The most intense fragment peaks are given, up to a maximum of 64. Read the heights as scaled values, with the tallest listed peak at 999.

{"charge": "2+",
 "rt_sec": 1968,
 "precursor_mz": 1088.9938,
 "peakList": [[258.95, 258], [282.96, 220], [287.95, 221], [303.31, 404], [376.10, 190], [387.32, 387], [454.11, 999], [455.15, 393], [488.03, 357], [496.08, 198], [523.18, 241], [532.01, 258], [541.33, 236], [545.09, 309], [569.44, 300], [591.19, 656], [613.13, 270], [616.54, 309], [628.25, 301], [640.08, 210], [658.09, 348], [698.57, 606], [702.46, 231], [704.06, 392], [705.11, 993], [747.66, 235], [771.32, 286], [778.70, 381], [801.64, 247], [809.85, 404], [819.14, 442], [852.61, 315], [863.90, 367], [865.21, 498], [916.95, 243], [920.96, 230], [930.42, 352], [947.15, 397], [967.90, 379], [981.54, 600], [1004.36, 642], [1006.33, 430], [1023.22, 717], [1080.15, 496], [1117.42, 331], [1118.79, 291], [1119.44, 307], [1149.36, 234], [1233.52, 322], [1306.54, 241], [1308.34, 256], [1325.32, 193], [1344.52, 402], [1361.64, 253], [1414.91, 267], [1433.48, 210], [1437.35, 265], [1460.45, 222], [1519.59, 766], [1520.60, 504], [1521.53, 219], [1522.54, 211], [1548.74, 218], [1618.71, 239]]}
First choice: AATGEEVSAEDLGGADLHC(triox)RK (0.85)
Mods: trioxidation on C19
Elemental formula: C86H141N27O37S
Bond coverage: 11 of 20
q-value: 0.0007
Neutral mass: 2175.973 Da
Peak labels: 454.11 -> y_3; 1519.59 -> y_14; 591.19 -> y_4; 1004.36 -> y_9; 1520.60 -> y_14 isotope; 1080.15 -> precursor-H2O++; 819.14 -> y_6; 303.31 -> y_2; 809.85 -> y_15++; 947.15 -> y_8; 455.15 -> y_3 isotope; 704.06 -> y_5; 658.09 -> b_7; 1117.42 -> y_10; 1361.64 -> y_12; 1618.71 -> y_15; 541.33 -> b_6-H2O; 282.96 -> b_4-H2O; 640.08 -> b_7-H2O

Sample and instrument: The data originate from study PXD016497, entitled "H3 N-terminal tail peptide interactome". Sampled organism(s): Xenopus laevis. Recorded for this sample: material: egg extract; extract: biotinylated H3.3 N-terminal tail peptide pull-down, streptavidin beads. Digestion of the proteins employed trypsin. Instrument used: Orbitrap Fusion. Fragmentation used: HCD. Low-resolution MS/MS; allow 0.5 m/z on fragment masses.